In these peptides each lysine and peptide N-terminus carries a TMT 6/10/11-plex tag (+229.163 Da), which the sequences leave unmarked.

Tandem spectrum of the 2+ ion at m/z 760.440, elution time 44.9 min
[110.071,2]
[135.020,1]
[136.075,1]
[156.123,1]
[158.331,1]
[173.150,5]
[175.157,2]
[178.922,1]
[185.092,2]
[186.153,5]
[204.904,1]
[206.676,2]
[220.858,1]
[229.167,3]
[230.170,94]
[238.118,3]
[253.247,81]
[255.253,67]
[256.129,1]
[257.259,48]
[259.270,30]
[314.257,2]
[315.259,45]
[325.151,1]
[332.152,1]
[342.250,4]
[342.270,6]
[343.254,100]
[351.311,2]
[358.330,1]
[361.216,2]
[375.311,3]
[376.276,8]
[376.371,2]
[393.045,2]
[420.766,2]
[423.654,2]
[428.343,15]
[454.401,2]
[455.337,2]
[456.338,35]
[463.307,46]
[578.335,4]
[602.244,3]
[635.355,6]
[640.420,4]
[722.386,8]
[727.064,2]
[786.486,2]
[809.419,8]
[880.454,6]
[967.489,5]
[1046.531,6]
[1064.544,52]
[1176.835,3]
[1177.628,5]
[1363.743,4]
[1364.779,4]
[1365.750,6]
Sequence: LIPSASSGDSK 0.99
Mods: only the fixed ones; Formula: C60[13C]8H116N14[15N]2O22; Share of listed intensity explained: 59%; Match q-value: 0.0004
Assigned peaks: [(343.25, "b1"), (230.17, "tag ion"), (1064.54, "y9"), (463.31, "y2"), (315.26, "a1"), (456.34, "b2"), (428.34, "a2"), (376.28, "y1"), (809.42, "y6"), (722.39, "y5"), (635.36, "y4"), (880.45, "y7"), (1046.53, "y9-H2O"), (1177.63, "y10"), (967.49, "y8"), (640.42, "b4"), (578.34, "y3"), (238.12, "int PSA-H2O"), (185.09, "int PS"), (256.13, "int PSA")]

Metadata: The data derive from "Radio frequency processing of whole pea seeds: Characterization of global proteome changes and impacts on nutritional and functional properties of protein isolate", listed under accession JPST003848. The sample was prepared from Lathyrus oleraceus subsp. oleraceus. Protein isolate from pea seeds, TMT labelling, fractionation into 8 fractions per plex, LC-MS/MS on Q Exactive. Conditions of this sample: material: seed protein isolate. Digestion of the proteins employed trypsin. Instrument: Q Exactive.